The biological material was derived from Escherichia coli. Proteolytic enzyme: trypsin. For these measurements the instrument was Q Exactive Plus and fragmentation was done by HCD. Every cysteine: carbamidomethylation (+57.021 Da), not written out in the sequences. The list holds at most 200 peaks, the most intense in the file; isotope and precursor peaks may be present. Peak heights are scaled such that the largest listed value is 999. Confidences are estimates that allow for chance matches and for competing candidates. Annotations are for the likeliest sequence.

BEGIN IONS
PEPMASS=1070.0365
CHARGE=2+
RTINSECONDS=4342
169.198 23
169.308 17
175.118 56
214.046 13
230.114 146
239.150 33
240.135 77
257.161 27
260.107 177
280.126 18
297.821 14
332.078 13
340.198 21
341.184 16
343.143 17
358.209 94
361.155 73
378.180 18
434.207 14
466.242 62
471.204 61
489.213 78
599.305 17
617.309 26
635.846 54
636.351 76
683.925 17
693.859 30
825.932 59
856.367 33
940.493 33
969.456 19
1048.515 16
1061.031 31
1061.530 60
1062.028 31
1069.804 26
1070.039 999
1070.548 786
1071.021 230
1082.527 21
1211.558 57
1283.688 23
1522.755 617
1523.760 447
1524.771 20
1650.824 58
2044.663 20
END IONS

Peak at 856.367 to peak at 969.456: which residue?
The two peaks differ by 113.089; this matches leucine or isoleucine (L/I), residue mass 113.084.

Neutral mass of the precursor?
A neutral mass of 2138.058 Da follows from (m/z − 1.00728) × 2.

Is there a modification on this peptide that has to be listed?
No modification to report.

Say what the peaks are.
y1	175.118
y4	466.242
y7	856.367
y8	969.456
y9	1082.527
y10	1211.558
y13	1522.755
y14	1650.824
y14 2+	825.932
y16 2+	940.493
b2	260.107
b3	361.155
b4	489.213
b5	617.309
b11	1283.688
b3-H2O	343.143
b4-H2O	471.204
b5-H2O	599.305
parent-H2O 2+	1061.031
parent-NH3 2+	1061.530
parent 2+	1070.039
QT internal	230.114
QK internal	257.161
TQK-H2O internal	340.198
TQK internal	358.209
parent-NH3 2+ M+1	1062.028
parent 2+ M+1	1070.548
y13 M+1	1523.760
y13 M+2	1524.771

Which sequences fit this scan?
MQTQKPTLELLTCEGAYR 0.99

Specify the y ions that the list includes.
y1, y4, y7, y8, y9, y10, y13, y14 and y16.

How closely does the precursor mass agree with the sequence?
The calculated value is m/z 1070.0323, and the resulting error is +3.9 ppm.

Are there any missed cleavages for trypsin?
Count: 0.